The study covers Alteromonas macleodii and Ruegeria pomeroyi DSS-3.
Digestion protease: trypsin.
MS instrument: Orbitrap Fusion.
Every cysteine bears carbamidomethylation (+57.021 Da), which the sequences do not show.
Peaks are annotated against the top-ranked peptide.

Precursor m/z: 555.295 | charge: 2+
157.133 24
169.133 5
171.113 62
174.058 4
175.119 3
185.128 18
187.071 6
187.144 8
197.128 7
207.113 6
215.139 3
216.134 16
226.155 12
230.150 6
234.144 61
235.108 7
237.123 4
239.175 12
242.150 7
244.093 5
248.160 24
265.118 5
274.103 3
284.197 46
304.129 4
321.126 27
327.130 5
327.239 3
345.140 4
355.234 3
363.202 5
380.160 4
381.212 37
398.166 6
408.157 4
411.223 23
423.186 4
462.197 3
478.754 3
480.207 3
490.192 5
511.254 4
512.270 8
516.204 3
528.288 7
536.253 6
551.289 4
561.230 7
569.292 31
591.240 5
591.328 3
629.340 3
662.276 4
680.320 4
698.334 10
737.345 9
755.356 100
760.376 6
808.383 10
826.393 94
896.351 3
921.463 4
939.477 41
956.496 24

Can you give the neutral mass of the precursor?
It is 1108.575 Da, since (m/z − 1.00728) × 2 gives that value.

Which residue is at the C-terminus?
K, lysine.

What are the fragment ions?
248.160 y2, 411.223 y3, 512.270 y4, 569.292 y5, 698.334 y6, 755.356 y7, 826.393 y8, 939.477 y9, 171.113 b2, 284.197 b3, 355.234 b4, 230.150 y2-H2O, 680.320 y6-H2O, 737.345 y7-H2O, 808.383 y8-H2O, 921.463 y9-H2O, 327.239 a4, 157.133 int LA-CO, 185.128 int LA, 187.071 int GE, 237.123 int TY-CO, 242.150 int LAG, 244.093 int GEG, 265.118 int TY, 345.140 int GEGT, 423.186 int GTYT

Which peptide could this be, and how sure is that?
GILAGEGTYTK
Estimated probability: 0.99
Competing matches: none close

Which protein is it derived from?
Uridylate kinase (pyrH, Q5LSV4, Ruegeria pomeroyi), residues 238 to 248.